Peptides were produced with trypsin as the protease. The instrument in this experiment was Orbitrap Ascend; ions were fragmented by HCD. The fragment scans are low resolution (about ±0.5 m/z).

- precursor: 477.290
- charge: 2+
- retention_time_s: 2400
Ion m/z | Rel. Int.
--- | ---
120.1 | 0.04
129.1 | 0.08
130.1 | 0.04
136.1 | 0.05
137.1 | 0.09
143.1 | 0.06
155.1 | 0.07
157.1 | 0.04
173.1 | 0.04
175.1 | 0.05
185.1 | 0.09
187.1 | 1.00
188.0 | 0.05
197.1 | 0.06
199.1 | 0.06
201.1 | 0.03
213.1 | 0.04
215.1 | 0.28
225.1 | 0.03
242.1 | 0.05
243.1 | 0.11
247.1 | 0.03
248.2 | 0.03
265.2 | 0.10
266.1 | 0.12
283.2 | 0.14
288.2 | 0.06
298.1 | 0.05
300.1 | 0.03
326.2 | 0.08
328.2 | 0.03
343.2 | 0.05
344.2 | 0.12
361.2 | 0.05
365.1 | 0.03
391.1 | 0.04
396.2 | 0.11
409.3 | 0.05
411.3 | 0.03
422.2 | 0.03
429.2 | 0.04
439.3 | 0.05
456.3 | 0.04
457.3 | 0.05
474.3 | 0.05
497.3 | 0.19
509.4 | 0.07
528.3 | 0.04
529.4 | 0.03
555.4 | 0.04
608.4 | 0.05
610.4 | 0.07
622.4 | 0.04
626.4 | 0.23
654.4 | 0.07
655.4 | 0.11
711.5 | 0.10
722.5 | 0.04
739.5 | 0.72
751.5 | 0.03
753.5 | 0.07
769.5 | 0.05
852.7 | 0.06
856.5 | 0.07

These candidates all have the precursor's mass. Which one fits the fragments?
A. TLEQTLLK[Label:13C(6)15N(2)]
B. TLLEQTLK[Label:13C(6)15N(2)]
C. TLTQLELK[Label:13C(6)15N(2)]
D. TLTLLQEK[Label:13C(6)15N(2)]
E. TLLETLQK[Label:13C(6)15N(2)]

TLLETLQK[Label:13C(6)15N(2)], choice E.

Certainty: very strong
Peaks accounted for: y(1) 155.1 | y(2) 283.2 | y(3) 396.2 | y(4) 497.3 | y(5) 626.4 | y(6) 739.5 | b(2) 215.1 | b(3) 328.2 | b(4) 457.3 | y(1)-H2O 137.1 | y(2)-H2O 265.2 | y(2)-NH3 266.1 | y(5)-H2O 608.4 | y(6)-NH3 722.5 | b(2)-H2O 197.1 | b(4)-H2O 439.3 | a(2) 187.1 | a(4) 429.2